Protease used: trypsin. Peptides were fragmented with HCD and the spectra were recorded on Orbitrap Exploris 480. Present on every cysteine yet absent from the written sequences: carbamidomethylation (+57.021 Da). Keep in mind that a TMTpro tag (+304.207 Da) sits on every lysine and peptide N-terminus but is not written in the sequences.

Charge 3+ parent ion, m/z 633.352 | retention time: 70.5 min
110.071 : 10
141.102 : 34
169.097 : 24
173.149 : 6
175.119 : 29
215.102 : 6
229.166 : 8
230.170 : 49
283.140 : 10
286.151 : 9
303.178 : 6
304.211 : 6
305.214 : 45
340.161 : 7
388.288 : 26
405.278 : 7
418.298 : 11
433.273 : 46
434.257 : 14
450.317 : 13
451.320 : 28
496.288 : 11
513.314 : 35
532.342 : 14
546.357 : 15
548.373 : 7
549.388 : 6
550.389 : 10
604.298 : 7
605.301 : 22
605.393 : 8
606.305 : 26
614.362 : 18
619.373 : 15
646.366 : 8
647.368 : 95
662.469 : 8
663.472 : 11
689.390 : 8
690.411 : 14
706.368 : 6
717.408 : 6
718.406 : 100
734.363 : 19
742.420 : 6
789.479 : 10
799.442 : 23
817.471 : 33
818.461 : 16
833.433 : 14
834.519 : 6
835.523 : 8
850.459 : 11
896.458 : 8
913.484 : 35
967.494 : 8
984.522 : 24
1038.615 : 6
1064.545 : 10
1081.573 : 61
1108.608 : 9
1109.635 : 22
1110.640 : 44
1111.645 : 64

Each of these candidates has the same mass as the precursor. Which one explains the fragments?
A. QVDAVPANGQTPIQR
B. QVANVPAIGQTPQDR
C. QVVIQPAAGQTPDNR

Candidate A. b and y ions that find a matching peak: 14 for A, 4 for B and 3 for C.

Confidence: near certain
Peak identities: 175.119 y1 +R, 303.178 y2 +Q, 513.314 y4 +PI, 614.362 y5 +T, 742.420 y6 +Q, 799.442 y7 +G, 913.484 y8 +N, 984.522 y9 +A, 1081.573 y10 +P, 433.273 b1 +Q, 532.342 b2 +V, 647.368 b3 +D, 718.406 b4 +A, 817.471 b5 +V, 286.151 y2-NH3, 496.288 y4-NH3, 896.458 y8-NH3, 967.494 y9-NH3, 1064.545 y10-NH3, 405.278 a1, 619.373 a3, 690.411 a4, 789.479 a5, 141.102 int(PA-CO), 169.097 int(PA), 215.102 int(VD), 283.140 int(PAN), 340.161 int(PANG), 305.214 tag ion